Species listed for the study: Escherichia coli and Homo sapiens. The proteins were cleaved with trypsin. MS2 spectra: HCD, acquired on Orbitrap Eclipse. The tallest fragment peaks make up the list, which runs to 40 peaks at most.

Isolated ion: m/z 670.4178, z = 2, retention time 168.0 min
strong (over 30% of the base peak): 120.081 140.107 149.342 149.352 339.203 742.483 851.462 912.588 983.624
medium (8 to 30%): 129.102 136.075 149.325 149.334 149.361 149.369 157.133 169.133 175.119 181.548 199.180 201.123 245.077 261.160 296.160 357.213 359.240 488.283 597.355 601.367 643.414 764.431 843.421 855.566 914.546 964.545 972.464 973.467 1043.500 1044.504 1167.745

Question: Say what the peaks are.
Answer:
y1: 175.119
b3-H2O: 339.203
b3: 357.213
y5: 643.414
y6: 742.483
y7: 855.566
y8: 912.588
y9: 983.624
y10: 1167.745

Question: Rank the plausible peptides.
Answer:
1) ATK(prop)AGLVELLLR (very likely)

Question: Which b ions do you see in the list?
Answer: b3.

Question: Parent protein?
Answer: Beta-2-syntrophin (SNTB2, Q13425, Homo sapiens), residues 22 to 33.

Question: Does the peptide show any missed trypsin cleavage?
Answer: Missed cleavages: none.